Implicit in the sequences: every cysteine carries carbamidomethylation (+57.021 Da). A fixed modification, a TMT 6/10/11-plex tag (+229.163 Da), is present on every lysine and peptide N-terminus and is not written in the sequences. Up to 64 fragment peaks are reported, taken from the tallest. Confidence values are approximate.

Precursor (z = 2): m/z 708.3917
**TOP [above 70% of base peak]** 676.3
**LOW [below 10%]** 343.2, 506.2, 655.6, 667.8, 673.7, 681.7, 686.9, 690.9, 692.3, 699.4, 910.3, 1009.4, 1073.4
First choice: IYWM(ox)NSK
Certainty: 90%
Modified residues: oxidation on M4
Elemental formula: C60[13C]8H104N12[15N]2O16S
Calculated mass: 1414.7685 Da
Cleavages seen: 2 of 6
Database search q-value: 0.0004
Precursor neutral mass: 1414.769 Da
Order not fixed by the main ion series: Y2-W3, M4-K7
Peak identities:
parent-H2O^2+: 699.4
y6: 1073.4
b1: 343.2
b3: 692.3

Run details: Sample from Mus musculus. Protease: trypsin. MS2 fragmentation method: CID. MS2 resolution: low (0.5 m/z tolerance).